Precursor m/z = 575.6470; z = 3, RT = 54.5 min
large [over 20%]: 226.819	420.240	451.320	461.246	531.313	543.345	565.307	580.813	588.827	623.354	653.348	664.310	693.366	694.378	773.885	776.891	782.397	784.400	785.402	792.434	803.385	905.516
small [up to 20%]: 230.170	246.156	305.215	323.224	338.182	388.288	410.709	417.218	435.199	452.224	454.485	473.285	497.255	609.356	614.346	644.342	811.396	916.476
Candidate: (tmtpro)-DEDRLVQLNYR - 99%
PTMs: a TMTpro tag on the N-terminus; Elemental formula: C68[13C]7H122N20[15N]2O24; Monoisotopic mass: 1723.9178 Da; Share of listed intensity explained: 51%; Backbone bonds with an ion: 9 of 10; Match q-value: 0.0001; Measured neutral mass: 1723.919 Da; Residues whose order the peaks leave open: Y10-R11
Peak annotations:
338.18: y2
452.22: y3
565.31: y4
693.37: y5
792.43: y6
905.52: y7
531.31: y8^2
588.83: y9^2
653.35: y10^2
420.24: b1
664.31: b3
410.71: b4^2
580.81: b7^2
694.38: b9^2
435.20: y3-17
644.34: y10-18^2
803.39: b4-17
916.48: b5-17
305.22: tag ion

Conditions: Proteins were subjected to digestion with trypsin. Instrument used: Orbitrap Fusion Lumos.